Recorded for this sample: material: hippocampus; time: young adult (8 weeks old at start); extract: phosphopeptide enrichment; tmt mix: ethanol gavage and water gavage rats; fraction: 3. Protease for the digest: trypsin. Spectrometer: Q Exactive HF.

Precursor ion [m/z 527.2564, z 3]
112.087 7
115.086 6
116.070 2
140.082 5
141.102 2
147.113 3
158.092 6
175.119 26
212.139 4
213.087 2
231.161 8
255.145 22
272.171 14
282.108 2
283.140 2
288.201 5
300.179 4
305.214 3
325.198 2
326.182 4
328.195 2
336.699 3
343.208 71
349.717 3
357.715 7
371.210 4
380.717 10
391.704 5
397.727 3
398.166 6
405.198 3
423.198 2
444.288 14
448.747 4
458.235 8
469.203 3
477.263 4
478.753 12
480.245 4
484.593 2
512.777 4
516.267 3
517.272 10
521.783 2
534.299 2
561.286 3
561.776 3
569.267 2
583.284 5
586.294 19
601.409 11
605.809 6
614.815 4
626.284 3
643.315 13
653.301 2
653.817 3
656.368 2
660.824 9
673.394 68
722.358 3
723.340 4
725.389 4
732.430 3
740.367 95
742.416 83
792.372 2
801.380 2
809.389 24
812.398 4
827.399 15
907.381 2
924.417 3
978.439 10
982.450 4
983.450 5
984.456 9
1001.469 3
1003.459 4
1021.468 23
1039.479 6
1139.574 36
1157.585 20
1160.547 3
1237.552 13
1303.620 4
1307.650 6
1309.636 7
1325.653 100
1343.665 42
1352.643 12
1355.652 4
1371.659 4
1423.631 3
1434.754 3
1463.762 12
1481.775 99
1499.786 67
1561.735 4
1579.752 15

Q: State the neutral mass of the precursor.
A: Subtract 1.00728 from the m/z and multiply the result by 3: 1578.747 Da.

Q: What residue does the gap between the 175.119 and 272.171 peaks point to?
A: That is a gap of 97.052, so it matches proline (P) (residue mass 97.053).

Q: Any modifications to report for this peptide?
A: Yes. What should be reported: a TMTpro tag on the N-terminus and phosphorylation on S4.

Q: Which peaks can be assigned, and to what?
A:
| m/z | ion |
|---|---|
| 112.087 | imm. R-17 |
| 158.092 | y1-17 |
| 175.119 | y1 |
| 213.087 | int. PD |
| 231.161 | b1(2+) |
| 255.145 | y2-17 |
| 272.171 | y2 |
| 283.140 | int. PGQ |
| 305.214 | intact tag |
| 325.198 | y3-18 |
| 326.182 | y3-17 |
| 328.195 | b3-18(2+) |
| 343.208 | y3 |
| 398.166 | int. PGQD |
| 405.198 | y8-98(2+) |
| 448.747 | b6-98(2+) |
| 458.235 | y4 |
| 469.203 | int. PGQDA |
| 512.777 | b7-98(2+) |
| 569.267 | y5-17 |
| 586.294 | y5 |
| 605.809 | b9-98(2+) |
| 626.284 | y6-17 |
| 643.315 | y6 |
| 656.368 | b3-17 |
| 673.394 | b3 |
| 722.358 | y7-18 |
| 723.340 | y7-17 |
| 740.367 | y7 |
| 742.416 | b4-98 |
| 809.389 | y8-98 |
| 924.417 | y9-98 |
| 1021.468 | y10-98 |
| 1139.574 | b8-98 |
| 1237.552 | b8 |
| 1579.752 | precursor |

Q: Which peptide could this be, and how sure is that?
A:
- [TMTpro]-RPDS[Phospho]PGQDAPR (99%)

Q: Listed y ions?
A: y1, y2, y3, y4, y5, y6 and y7.

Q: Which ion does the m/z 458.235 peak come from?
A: You are looking at y4 at m/z 458.235, which corresponds to the last 4 residues (DAPR), charge 1+.

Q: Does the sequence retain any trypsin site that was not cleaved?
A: No site was missed.

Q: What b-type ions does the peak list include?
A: b1, b3 and b8.